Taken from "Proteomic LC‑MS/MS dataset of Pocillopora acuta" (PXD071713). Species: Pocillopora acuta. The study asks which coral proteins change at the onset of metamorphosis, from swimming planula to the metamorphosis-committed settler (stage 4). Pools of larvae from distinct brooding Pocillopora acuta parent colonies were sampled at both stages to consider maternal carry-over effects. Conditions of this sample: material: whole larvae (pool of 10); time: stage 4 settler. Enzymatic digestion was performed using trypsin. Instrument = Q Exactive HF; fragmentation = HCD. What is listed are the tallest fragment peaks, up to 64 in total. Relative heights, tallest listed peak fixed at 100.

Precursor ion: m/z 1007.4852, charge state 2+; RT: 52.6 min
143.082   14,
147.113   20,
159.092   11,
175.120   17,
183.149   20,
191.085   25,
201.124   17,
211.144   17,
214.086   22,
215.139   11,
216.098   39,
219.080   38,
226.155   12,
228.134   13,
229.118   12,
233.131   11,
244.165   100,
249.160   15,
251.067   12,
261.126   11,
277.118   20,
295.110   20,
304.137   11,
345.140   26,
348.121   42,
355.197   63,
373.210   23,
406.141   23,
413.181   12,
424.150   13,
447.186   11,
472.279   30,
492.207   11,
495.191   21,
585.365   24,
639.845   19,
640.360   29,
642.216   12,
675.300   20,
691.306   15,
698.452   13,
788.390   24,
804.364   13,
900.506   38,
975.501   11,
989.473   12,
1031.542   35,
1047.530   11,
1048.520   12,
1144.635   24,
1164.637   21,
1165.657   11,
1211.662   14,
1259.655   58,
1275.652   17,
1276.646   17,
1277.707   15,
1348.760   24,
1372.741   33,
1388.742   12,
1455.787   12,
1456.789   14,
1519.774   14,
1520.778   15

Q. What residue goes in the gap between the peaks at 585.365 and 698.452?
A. The step is 113.087; leucine or isoleucine (L/I) has residue mass 113.084 and matches it.

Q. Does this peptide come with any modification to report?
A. Yes. Reportable: oxidation on M5.

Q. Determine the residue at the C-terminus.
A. Lysine, K.

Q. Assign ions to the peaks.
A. y1 (147.113) | y2 (244.165) | y3 (373.210) | y4 (472.279) | y5 (585.365) | y6 (698.452) | y8 (900.506) | y9 (1031.542) | y10 (1144.635) | y11 (1259.655) | y12 (1372.741) | y13 (1519.774) | b2 (219.080) | b3 (348.121) | b4 (495.191) | b5 (642.216) | y2-18 (226.155) | y3-18 (355.197) | a2 (191.085) | internal-ID-28 (201.124) | internal-ID (229.118) | internal-M(+15.99)I-28 (233.131) | internal-M(+15.99)I (261.126) | internal-EF (277.118) | internal-FM(+15.99) (295.110) | y13 M+1 (1520.778)

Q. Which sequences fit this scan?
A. SMEFM(+15.99)IDLMSDIIVEPK
Estimated probability: 98%